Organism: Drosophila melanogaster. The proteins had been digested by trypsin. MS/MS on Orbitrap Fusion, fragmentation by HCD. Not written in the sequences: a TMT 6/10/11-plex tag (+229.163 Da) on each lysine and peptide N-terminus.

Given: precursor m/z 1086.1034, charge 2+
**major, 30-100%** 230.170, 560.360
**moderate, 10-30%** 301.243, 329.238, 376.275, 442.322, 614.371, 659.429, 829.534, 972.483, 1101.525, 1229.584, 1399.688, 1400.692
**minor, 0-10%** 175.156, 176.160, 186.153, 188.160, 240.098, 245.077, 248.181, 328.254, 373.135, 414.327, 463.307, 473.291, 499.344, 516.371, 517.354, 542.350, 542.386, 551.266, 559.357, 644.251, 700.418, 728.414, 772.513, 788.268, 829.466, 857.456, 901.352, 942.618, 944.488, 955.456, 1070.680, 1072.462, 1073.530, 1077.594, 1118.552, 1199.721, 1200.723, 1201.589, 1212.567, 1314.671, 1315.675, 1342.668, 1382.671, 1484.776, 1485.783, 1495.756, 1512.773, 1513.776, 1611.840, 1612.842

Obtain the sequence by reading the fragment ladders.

The precursor sits at m/z 1086.1034 with charge 2+, so the neutral mass is 2170.192 Da.

y ladder, starting at 19.018 for water plus a proton, read from the C-terminus:
y1 376.275: +357.257 = K(+229.16)
y2 463.307: +87.032 = S
y3 560.360: +97.053 = P
y4 659.429: +99.069 = V
y5 772.513: +113.084 = L/I
y6 829.534: +57.021 = G
y7 942.618: +113.084 = L/I
y8 1070.680: +128.062 = Q
y9 1199.721: +129.041 = E
Final y -> MH+: 971.48 = a stretch of undetermined residues

We read the b series from the N-terminus, starting from a proton (1.007):
b1 329.238: +328.231 = V with the terminal +229.16
b2 442.322: +113.084 = L/I
b3 499.344: +57.022 = G
b4 614.371: +115.027 = D
b5 728.414: +114.043 = N
b6 857.456: +129.042 = E
b7 972.483: +115.027 = D
b8 1101.525: +129.042 = E
b9 1229.584: +128.059 = Q
b10 1342.668: +113.084 = L/I
b11 1399.688: +57.020 = G
b12 1512.773: +113.085 = L/I
b13 1611.840: +99.067 = V
What remains between the final b ion and the whole peptide (MH+, less water)? 541.35 = a stretch of undetermined residues

Spectrum assigned to VLGDNEDEQIGIVPSK (calc. 2170.189 Da). The masses do not tell L from I, so that choice is not read from the ladders.

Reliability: 0.99
Marked peaks: 376.275 (y1); 463.307 (y2); 560.360 (y3); 659.429 (y4); 772.513 (y5); 829.534 (y6); 942.618 (y7); 1070.680 (y8); 1199.721 (y9); 329.238 (b1); 442.322 (b2); 499.344 (b3); 614.371 (b4); 728.414 (b5); 857.456 (b6); 972.483 (b7); 1101.525 (b8); 1229.584 (b9); 1342.668 (b10); 1399.688 (b11); 1512.773 (b12); 1611.840 (b13); 542.350 (y3-H2O); 955.456 (b7-NH3); 1212.567 (b9-NH3); 1382.671 (b11-NH3); 1495.756 (b12-NH3); 301.243 (a1); 414.327 (a2); 700.418 (a5); 829.466 (a6); 944.488 (a7); 1073.530 (a8); 1201.589 (a9); 1314.671 (a10); 1484.776 (a12); 1077.594 (precursor-NH3(2+)); 245.077 (ED internal); 373.135 (DEQ internal); 230.170 (intact tag); 1200.723 (y9 13C); 1315.675 (a10 13C); 1400.692 (b11 13C); 1485.783 (a12 13C); 1513.776 (b12 13C); 1612.842 (b13 13C)